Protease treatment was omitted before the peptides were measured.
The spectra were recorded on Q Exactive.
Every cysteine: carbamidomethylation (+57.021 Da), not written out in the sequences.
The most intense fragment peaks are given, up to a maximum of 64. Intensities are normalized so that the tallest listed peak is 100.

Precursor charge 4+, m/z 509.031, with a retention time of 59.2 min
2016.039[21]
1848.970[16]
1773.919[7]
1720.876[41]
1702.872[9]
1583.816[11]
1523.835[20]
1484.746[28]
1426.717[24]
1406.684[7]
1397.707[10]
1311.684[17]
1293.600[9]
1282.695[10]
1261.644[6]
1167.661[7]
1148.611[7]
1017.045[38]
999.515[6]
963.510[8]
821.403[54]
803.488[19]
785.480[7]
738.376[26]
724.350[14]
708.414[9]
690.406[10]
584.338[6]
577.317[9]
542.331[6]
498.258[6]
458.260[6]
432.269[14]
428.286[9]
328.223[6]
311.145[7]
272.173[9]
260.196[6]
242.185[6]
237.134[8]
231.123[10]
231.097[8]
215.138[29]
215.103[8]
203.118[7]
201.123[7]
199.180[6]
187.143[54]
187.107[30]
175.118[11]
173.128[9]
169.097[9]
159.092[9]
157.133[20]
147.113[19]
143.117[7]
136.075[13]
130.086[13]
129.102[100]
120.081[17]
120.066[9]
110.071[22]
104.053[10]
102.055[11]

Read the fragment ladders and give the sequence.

The neutral mass is 2032.095 Da for the 4+ precursor at m/z 509.031.

Beginning at water plus a proton (19.018), read the y ions from the C-terminus:
y1 147.113: +128.095 = K
y2 260.196: +113.083 = L/I
y4 428.286: +168.090 = a gap that may be A + P (this step gives no order)
y5 542.331: +114.045 = N
y? 1167.661: +625.330 = an unresolved gap
y? 1282.695: +115.034 = D
y? 1397.707: +115.012 = D
y? 1484.746: +87.039 = S
y? 1583.816: +99.070 = V
y? 1720.876: +137.060 = H
y? 1848.970: +128.094 = K
Going from the last y ion to the whole peptide (MH+): 184.13 = a gap that may be A + L/I (this step gives no order)

Start at 1.007 (a proton) and follow the b series from the N-terminus:
b? 1702.872: +1701.865 = an unresolved gap
b? 1773.919: +71.047 = A
From the last b ion to the whole peptide (MH+ - H2O): 241.17 = a gap that may be K + L/I (this step gives no order)

Given the precursor mass, the b ion at 1702.872 and the y ion at 428.286 break bonds that are 97.05 apart: P

That gives [gap 184.13]KHVSDD[gap 625.330]NPALK; these steps do not settle the rest. Mass does not tell L from I, so L stands for either.

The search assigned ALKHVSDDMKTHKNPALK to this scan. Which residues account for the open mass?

The gap of 184.13 is AL, calculated 184.121.
The gap of 625.330 is MKTHK, calculated 625.337.
The whole peptide comes to 2032.089 Da, against 2032.095 measured.

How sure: 99%
Annotation: 104.05 [imm. M] | 110.07 [imm. H] | 129.10 [y1-18] | 130.09 [y1-17] | 147.11 [y1] | 157.13 [a2] | 242.19 [y2-18] | 260.20 [y2] | 428.29 [y4] | 432.27 [b4-18] | 542.33 [y5] | 584.34 [y10^2] | 1017.05 [precursor^2] | 1167.66 [y10] | 1282.70 [y11] | 1397.71 [y12] | 1484.75 [y13] | 1583.82 [y14] | 1702.87 [b15] | 1720.88 [y15] | 1773.92 [b16] | 1848.97 [y16]